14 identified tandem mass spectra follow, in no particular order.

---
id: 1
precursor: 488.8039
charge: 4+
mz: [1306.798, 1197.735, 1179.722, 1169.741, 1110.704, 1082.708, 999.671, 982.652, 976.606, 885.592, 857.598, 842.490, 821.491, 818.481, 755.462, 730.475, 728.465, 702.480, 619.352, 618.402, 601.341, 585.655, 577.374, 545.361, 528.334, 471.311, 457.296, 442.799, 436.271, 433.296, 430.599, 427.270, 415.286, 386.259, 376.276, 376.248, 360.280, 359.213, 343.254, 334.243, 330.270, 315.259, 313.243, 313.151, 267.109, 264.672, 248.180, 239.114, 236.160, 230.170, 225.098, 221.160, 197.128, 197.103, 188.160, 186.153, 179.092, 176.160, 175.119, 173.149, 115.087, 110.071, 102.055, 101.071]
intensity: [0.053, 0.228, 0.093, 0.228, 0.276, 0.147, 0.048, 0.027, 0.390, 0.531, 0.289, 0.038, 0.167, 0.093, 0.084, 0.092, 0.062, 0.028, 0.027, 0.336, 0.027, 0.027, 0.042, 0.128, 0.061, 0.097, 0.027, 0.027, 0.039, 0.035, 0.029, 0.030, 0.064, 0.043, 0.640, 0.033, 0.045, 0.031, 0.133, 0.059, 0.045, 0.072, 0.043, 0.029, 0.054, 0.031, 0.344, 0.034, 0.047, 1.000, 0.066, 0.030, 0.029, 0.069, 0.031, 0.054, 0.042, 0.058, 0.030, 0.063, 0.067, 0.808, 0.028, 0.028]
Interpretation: [+229.1629]-LQGK[+229.1629]PQSHELK[+229.1629]
Posterior probability: 0.99
Annotation: y1+ +K[+229.1629] = 376.276; y3+ +EL = 618.402; y4+ +H = 755.462; y5+ +S = 842.490; b1+ +[+229.1629]-L = 343.254; b2+ +Q = 471.311; b3+ +G = 528.334; b4+ +K[+229.1629] = 885.592; b5+ +P = 982.652; b6+ +Q = 1110.704; b7+ +S = 1197.735; b7-H2O+ = 1179.722; a1+ = 315.259; a4+ = 857.598; a6+ = 1082.708; a7+ = 1169.741; int(SH-CO) = 197.103; int(SH) = 225.098; int(HE-CO) = 239.114; int(HE) = 267.109; int(PQS) = 313.151; int(GK[+229.1629]) = 415.286; Q immonium = 101.071; E immonium = 102.055; H immonium = 110.071; intact tag = 230.170

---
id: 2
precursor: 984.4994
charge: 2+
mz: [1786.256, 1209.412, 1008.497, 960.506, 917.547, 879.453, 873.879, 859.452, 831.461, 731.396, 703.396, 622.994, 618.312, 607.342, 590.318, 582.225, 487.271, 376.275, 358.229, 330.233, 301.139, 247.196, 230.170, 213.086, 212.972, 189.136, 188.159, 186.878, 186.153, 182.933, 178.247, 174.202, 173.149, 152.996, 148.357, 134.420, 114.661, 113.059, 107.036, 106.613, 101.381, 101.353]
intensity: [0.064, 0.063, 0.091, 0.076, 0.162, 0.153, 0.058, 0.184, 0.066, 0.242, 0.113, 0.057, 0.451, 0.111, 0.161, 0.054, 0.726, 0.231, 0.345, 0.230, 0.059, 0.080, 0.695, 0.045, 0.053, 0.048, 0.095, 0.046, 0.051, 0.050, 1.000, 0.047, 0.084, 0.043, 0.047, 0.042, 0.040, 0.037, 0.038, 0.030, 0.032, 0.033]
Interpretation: [+229.1629]-QEMLQTEGSQC[+57.0215]AK[+229.1629]
Posterior probability: 0.99
Annotation: y1+ +K[+229.1629] = 376.275; y3+ +C[+57.0215]A = 607.342; y6+ +GSQ = 879.453; y7+ +E = 1008.497; b1+ +[+229.1629]-Q = 358.229; b2+ +E = 487.271; b3+ +M = 618.312; b4+ +L = 731.396; b5+ +Q = 859.452; b6+ +T = 960.506; a1+ = 330.233; a3+ = 590.318; a4+ = 703.396; a5+ = 831.461; intact tag = 230.170

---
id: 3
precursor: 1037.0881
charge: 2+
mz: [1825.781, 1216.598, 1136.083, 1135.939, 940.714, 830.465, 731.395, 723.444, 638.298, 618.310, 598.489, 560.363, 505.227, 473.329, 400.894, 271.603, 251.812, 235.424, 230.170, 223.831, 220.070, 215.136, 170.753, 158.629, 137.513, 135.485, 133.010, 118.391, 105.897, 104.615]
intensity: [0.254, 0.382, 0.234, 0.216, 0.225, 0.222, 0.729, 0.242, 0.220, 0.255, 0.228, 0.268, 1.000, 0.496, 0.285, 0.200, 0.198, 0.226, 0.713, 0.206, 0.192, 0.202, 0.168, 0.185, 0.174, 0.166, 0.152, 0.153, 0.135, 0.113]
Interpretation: [+229.1629]-C[+57.0215]DILVQEELLASPK[+229.1629]
Posterior probability: 0.99
Annotation: y2+ +PK[+229.1629] = 473.329; y3+ +S = 560.363; b2+ +[+229.1629]-C[+57.0215]D = 505.227; b3+ +I = 618.310; b4+ +L = 731.395; b5+ +V = 830.465; b8+ +QEE = 1216.598; intact tag = 230.170

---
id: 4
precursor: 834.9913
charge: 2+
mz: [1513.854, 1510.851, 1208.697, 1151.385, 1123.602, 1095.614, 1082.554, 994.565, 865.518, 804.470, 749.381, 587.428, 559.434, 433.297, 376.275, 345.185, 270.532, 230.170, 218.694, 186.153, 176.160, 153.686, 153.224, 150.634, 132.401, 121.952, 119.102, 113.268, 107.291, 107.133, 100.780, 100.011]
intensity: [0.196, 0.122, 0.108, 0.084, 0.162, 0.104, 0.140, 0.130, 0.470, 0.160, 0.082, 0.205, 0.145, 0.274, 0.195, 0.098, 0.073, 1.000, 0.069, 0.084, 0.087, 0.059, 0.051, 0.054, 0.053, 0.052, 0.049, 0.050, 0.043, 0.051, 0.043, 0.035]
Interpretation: [+229.1629]-K[+229.1629]YDEELGK[+229.1629]
Posterior probability: 0.99
Annotation: y1+ +K[+229.1629] = 376.275; y2+ +G = 433.297; y5+ +EEL = 804.470; y7+ +YD = 1082.554; b1+ +[+229.1629]-K[+229.1629] = 587.428; b3+ +YD = 865.518; b4+ +E = 994.565; b5+ +E = 1123.602; a1+ = 559.434; a5+ = 1095.614; intact tag = 230.170

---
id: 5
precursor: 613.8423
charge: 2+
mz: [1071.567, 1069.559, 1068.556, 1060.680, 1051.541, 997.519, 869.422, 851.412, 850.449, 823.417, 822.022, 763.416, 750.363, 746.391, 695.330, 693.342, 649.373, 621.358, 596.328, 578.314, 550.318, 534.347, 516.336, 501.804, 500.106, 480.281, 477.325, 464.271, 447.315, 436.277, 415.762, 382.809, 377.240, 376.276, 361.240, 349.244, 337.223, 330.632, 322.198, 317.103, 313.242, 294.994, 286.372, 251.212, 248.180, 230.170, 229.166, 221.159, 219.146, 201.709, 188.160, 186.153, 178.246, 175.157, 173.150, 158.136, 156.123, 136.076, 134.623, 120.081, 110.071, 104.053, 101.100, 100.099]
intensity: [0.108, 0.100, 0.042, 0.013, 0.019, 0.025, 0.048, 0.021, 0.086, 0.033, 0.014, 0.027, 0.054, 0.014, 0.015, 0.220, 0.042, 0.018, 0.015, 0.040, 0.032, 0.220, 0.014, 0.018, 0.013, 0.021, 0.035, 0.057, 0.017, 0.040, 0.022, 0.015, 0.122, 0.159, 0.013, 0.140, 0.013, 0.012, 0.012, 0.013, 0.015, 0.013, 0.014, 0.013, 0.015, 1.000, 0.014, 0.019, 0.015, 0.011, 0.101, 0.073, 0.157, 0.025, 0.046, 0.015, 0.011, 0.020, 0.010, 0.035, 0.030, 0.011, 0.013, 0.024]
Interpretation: [+229.1629]-FSNDGTK[+229.1629]
Posterior probability: 0.99
Annotation: y1+ +K[+229.1629] = 376.276; y2+ +T = 477.325; y3+ +G = 534.347; y4+ +D = 649.373; y5+ +N = 763.416; y6+ +S = 850.449; b1+ +[+229.1629]-F = 377.240; b2+ +S = 464.271; b3+ +N = 578.314; b4+ +D = 693.342; b5+ +G = 750.363; b6+ +T = 851.412; y3-H2O+ = 516.336; y5-NH3+ = 746.391; a1+ = 349.244; a2+ = 436.277; a3+ = 550.318; a6+ = 823.417; F immonium = 120.081; intact tag = 230.170

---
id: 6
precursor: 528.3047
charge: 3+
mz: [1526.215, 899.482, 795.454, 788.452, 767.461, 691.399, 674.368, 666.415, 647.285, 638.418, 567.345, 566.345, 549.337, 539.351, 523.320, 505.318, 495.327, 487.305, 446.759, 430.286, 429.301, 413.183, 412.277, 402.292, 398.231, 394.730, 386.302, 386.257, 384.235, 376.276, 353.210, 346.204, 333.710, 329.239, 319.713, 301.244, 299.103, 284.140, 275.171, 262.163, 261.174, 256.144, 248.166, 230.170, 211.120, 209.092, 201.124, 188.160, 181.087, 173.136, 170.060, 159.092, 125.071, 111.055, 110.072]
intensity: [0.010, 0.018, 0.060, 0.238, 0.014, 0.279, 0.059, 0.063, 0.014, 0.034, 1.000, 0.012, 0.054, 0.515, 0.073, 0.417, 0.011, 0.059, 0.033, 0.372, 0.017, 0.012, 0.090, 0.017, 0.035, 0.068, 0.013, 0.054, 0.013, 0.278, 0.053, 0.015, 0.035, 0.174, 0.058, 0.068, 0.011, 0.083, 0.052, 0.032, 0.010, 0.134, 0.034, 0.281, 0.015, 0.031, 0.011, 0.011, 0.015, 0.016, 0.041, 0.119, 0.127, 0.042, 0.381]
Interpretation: [+229.1629]-VTHVEPWEK[+229.1629]
Posterior probability: 0.99
Annotation: y1+ +K[+229.1629] = 376.276; y2+ +E = 505.318; y3+ +W = 691.399; y3++ = 346.204; y4+ +P = 788.452; y4++ = 394.730; b1+ +[+229.1629]-V = 329.239; b2+ +T = 430.286; b3+ +H = 567.345; b4+ +V = 666.415; b4++ = 333.710; b5+ +E = 795.454; b5++ = 398.231; b6++ +P = 446.759; y2-H2O+ = 487.305; y3-NH3+ = 674.368; y5-H2O+ = 899.482; b2-H2O+ = 412.277; b3-H2O+ = 549.337; b3-H2O++ = 275.171; a1+ = 301.244; a2+ = 402.292; a3+ = 539.351; a4+ = 638.418; a5+ = 767.461; int(PW-CO) = 256.144; int(PW) = 284.140; int(EPW) = 413.183; H immonium = 110.072; W immonium = 159.092; intact tag = 230.170

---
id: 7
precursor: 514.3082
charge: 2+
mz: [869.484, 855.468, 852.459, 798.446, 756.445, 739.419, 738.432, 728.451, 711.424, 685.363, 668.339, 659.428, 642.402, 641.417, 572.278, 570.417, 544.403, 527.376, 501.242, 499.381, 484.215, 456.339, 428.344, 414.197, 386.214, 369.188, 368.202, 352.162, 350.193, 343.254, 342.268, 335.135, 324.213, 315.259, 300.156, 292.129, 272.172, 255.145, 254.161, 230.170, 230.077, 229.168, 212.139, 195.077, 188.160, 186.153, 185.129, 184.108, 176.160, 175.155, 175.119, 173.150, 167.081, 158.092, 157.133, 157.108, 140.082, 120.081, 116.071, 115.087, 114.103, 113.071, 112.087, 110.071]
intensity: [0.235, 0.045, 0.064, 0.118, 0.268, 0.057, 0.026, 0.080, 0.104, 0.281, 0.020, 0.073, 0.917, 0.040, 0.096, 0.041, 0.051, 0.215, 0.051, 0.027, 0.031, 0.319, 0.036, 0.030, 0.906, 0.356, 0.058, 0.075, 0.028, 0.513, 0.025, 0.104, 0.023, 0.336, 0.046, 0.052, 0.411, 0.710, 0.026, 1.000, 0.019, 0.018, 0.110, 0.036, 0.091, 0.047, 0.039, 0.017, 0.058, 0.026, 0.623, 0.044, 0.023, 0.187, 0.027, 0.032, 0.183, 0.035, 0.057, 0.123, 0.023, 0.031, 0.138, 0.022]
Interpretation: [+229.1629]-ILADNPR
Posterior probability: 0.99
Annotation: y1+ +R = 175.119; y2+ +P = 272.172; y3+ +N = 386.214; y4+ +D = 501.242; y5+ +A = 572.278; y6+ +L = 685.363; b1+ +[+229.1629]-I = 343.254; b2+ +L = 456.339; b3+ +A = 527.376; b4+ +D = 642.402; b5+ +N = 756.445; y1-H2O+ = 157.108; y1-NH3+ = 158.092; y2-H2O+ = 254.161; y2-NH3+ = 255.145; y3-H2O+ = 368.202; y3-NH3+ = 369.188; y4-NH3+ = 484.215; y6-NH3+ = 668.339; b5-H2O+ = 738.432; b5-NH3+ = 739.419; a1+ = 315.259; a2+ = 428.344; a3+ = 499.381; a5+ = 728.451; int(LA-CO) = 157.133; int(LA) = 185.129; int(DN) = 230.077; int(LAD) = 300.156; int(LADN) = 414.197; R-NH3 immonium = 112.087; intact tag = 230.170

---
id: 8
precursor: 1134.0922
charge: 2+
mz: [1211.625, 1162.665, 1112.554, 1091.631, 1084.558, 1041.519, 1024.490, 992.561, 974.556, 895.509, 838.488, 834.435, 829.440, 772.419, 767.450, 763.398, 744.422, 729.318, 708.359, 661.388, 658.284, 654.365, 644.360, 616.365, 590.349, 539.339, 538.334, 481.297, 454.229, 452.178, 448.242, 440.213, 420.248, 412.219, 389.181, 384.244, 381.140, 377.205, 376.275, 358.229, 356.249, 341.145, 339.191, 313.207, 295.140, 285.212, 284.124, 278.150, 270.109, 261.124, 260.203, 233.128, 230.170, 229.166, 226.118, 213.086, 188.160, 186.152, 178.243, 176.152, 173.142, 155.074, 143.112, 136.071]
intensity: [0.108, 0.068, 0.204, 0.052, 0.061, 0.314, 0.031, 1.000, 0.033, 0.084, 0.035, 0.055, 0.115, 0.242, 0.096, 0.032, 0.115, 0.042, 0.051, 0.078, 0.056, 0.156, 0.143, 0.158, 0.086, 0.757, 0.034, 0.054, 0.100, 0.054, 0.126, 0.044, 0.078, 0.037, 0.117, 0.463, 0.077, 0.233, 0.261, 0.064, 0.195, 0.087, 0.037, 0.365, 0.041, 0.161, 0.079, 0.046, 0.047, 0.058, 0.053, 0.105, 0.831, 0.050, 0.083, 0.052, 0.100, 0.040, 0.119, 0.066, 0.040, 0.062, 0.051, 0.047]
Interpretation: [+229.1629]-M[+15.9949]APYQGPDAVPGALDYK[+229.1629]
Posterior probability: 0.99
Annotation: y1+ +K[+229.1629] = 376.275; y2+ +Y = 539.339; y3+ +D = 654.365; y4+ +L = 767.450; y5+ +A = 838.488; y6+ +G = 895.509; y7+ +P = 992.561; y8+ +V = 1091.631; y9+ +A = 1162.665; b1+ +[+229.1629]-M[+15.9949] = 377.205; b2+ +A = 448.242; b4+ +PY = 708.359; y7-H2O+ = 974.556; b2-CH4SO+ = 384.244; b3-CH4SO+ = 481.297; b4-CH4SO+ = 644.360; b5-CH4SO+ = 772.419; b6-CH4SO+ = 829.440; b8-CH4SO+ = 1041.519; b9-CH4SO+ = 1112.554; b10-CH4SO+ = 1211.625; a2+ = 420.248; int(PGA) = 226.118; int(GPD) = 270.109; int(PDA) = 284.124; int(GPDA) = 341.145; int(PYQ) = 389.181; int(PGALD) = 454.229; int(PYQGPD) = 658.284; intact tag = 230.170

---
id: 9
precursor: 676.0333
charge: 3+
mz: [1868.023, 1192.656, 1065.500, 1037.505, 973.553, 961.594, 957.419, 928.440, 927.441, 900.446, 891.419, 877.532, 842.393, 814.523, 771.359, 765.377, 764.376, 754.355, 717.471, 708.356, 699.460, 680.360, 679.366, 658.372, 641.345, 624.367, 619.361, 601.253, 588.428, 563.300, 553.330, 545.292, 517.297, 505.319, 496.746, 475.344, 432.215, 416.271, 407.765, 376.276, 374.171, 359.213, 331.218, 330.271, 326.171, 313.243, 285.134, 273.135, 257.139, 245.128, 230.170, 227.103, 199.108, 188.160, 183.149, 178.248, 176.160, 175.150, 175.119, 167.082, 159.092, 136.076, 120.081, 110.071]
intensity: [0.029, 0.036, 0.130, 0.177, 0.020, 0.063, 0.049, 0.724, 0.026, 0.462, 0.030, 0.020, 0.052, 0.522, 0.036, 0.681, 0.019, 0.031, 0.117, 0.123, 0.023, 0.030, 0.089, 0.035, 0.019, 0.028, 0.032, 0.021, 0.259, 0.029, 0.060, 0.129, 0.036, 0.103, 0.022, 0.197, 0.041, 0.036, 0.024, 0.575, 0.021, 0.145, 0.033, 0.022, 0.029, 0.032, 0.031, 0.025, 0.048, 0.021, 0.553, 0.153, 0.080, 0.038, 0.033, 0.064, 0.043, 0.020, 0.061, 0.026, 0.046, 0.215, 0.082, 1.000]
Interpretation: [+229.1629]-EWYGYHFPELVK[+229.1629]
Posterior probability: 0.99
Annotation: y1+ +K[+229.1629] = 376.276; y2+ +V = 475.344; y3+ +L = 588.428; y4+ +E = 717.471; y5+ +P = 814.523; y5++ = 407.765; y6+ +F = 961.594; b1+ +[+229.1629]-E = 359.213; b2+ +W = 545.292; b3+ +Y = 708.356; b4+ +G = 765.377; b5+ +Y = 928.440; b6+ +H = 1065.500; y4-H2O+ = 699.460; a1+ = 331.218; a2+ = 517.297; a3+ = 680.360; a5+ = 900.446; a6+ = 1037.505; int(PE-CO) = 199.108; int(PE) = 227.103; int(FP) = 245.128; int(HF-CO) = 257.139; int(HF) = 285.134; int(FPE) = 374.171; H immonium = 110.071; F immonium = 120.081; Y immonium = 136.076; W immonium = 159.092; intact tag = 230.170

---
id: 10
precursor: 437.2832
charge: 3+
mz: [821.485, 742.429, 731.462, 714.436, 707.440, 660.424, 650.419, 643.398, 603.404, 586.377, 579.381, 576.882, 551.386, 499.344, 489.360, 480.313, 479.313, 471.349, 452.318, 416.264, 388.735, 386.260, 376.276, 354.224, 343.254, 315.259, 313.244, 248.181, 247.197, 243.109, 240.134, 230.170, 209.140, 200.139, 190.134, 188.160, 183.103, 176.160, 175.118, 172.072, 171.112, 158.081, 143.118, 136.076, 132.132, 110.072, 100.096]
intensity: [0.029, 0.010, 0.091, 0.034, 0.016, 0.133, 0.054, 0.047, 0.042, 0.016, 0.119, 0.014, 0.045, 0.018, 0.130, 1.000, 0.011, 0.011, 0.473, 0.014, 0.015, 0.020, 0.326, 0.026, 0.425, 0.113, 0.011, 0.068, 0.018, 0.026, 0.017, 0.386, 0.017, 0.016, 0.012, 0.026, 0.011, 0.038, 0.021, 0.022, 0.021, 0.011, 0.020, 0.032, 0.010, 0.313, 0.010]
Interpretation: [+229.1629]-LHVAGNLK[+229.1629]
Posterior probability: 0.99
Annotation: y1+ +K[+229.1629] = 376.276; y2+ +L = 489.360; y3+ +N = 603.404; y4+ +G = 660.424; y5+ +A = 731.462; b1+ +[+229.1629]-L = 343.254; b2+ +H = 480.313; b3+ +V = 579.381; b4+ +A = 650.419; b5+ +G = 707.440; b5++ = 354.224; b6+ +N = 821.485; y2-H2O+ = 471.349; y3-NH3+ = 586.377; y4-NH3+ = 643.398; y5-NH3+ = 714.436; a1+ = 315.259; a2+ = 452.318; a3+ = 551.386; int(VA-CO) = 143.118; int(VA) = 171.112; int(GN) = 172.072; int(AGN) = 243.109; H immonium = 110.072; intact tag = 230.170

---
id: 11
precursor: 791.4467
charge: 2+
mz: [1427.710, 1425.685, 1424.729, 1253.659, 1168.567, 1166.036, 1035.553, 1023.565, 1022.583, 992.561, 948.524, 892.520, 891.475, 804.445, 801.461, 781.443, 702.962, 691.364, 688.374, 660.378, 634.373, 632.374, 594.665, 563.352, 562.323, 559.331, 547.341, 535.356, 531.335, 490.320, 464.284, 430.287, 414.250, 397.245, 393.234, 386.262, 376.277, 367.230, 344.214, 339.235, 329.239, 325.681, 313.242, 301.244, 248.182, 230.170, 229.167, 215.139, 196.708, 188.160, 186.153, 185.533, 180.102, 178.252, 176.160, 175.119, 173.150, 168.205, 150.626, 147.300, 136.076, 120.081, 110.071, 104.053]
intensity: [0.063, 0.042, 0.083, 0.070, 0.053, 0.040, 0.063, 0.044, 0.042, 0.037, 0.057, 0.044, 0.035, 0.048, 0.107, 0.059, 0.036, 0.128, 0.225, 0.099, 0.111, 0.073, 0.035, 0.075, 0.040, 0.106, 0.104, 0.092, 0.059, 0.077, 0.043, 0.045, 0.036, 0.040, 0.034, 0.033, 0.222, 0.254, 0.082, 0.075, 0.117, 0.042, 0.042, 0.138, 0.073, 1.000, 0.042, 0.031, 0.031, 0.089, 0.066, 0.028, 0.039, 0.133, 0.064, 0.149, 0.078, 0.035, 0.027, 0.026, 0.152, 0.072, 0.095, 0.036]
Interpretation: [+229.1629]-VTEELFSGNK[+229.1629]
Posterior probability: 0.99
Annotation: y1+ +K[+229.1629] = 376.277; y2+ +N = 490.320; y3+ +G = 547.341; y4+ +S = 634.373; y5+ +F = 781.443; y7+ +EL = 1023.565; y9+ +TE = 1253.659; b1+ +[+229.1629]-V = 329.239; b2+ +T = 430.287; b3+ +E = 559.331; b4+ +E = 688.374; b5+ +L = 801.461; b6+ +F = 948.524; b7+ +S = 1035.553; a1+ = 301.244; a3+ = 531.335; a4+ = 660.378; F immonium = 120.081; intact tag = 230.170

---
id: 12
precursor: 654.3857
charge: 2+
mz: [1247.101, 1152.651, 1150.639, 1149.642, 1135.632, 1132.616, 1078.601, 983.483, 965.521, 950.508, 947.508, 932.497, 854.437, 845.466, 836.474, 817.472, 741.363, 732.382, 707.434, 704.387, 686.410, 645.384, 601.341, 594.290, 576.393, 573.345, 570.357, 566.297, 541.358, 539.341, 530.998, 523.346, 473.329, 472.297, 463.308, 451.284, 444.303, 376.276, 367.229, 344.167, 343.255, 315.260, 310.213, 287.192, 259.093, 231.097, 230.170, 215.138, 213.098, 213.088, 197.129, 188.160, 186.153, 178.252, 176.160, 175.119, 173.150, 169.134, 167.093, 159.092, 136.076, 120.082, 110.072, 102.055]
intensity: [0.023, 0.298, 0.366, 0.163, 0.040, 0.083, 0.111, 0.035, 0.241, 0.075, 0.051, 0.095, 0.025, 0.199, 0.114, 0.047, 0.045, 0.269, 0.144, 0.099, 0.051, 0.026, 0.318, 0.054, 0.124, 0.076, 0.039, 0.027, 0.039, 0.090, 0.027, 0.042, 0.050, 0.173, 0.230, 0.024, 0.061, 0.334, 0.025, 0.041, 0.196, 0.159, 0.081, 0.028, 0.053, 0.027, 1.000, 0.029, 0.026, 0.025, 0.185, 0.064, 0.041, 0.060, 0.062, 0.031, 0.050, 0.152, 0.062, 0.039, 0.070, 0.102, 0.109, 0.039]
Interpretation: [+229.1629]-IEEMLSK[+229.1629]
Posterior probability: 0.99
Annotation: y1+ +K[+229.1629] = 376.276; y2+ +S = 463.308; y3+ +L = 576.393; y4+ +M = 707.434; y5+ +E = 836.474; y6+ +E = 965.521; b1+ +[+229.1629]-I = 343.255; b2+ +E = 472.297; b3+ +E = 601.341; b4+ +M = 732.382; b5+ +L = 845.466; b6+ +S = 932.497; y6-H2O+ = 947.508; a1+ = 315.260; a2+ = 444.303; a3+ = 573.345; a4+ = 704.387; a5+ = 817.472; precursor-H2O++ = 645.384; E immonium = 102.055; intact tag = 230.170

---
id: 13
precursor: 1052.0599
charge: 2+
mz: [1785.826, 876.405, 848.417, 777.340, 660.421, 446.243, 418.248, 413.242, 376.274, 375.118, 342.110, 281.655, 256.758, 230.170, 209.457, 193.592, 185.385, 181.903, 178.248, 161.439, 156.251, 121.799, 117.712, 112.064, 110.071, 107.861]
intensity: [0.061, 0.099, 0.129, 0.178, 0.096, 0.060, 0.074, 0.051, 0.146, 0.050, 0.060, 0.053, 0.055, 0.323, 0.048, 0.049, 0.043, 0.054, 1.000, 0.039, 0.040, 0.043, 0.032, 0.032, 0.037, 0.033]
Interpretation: [+229.1629]-SENC[+57.0215]GVPEDLLNGLK[+229.1629]
Posterior probability: 0.90
Annotation: y1+ +K[+229.1629] = 376.274; y4+ +NGL = 660.421; b2+ +[+229.1629]-SE = 446.243; b5+ +NC[+57.0215]G = 777.340; b6+ +V = 876.405; a2+ = 418.248; intact tag = 230.170

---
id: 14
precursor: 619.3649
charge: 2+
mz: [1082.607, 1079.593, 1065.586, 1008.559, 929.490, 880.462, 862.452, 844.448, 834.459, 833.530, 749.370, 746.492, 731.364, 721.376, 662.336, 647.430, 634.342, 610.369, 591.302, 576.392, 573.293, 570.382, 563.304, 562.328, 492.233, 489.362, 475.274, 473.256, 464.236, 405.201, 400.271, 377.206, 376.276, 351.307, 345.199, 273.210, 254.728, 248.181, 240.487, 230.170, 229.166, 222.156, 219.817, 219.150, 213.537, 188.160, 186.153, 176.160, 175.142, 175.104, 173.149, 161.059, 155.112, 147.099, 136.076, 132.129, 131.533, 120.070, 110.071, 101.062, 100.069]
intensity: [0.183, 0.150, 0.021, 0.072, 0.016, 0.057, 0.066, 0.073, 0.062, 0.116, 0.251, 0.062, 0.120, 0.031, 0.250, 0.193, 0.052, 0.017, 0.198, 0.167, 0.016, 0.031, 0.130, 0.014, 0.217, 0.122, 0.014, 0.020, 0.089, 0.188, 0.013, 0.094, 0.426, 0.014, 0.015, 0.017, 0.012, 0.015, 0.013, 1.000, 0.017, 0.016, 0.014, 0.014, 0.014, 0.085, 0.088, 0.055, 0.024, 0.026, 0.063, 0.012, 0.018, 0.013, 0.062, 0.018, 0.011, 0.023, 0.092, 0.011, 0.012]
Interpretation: [+229.1629]-M[+15.9949]SPTSLK[+229.1629]
Posterior probability: 0.95
Annotation: y1+ +K[+229.1629] = 376.276; y2+ +L = 489.362; y3+ +S = 576.392; b1+ +[+229.1629]-M[+15.9949] = 377.206; b2+ +S = 464.236; b4+ +PT = 662.336; b5+ +S = 749.370; b6+ +L = 862.452; b5-H2O+ = 731.364; b6-H2O+ = 844.448; a4+ = 634.342; a5+ = 721.376; a6+ = 834.459; intact tag = 230.170

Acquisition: The sample was prepared from Homo sapiens. The proteins had been digested by trypsin. The measurements were made on Q Exactive.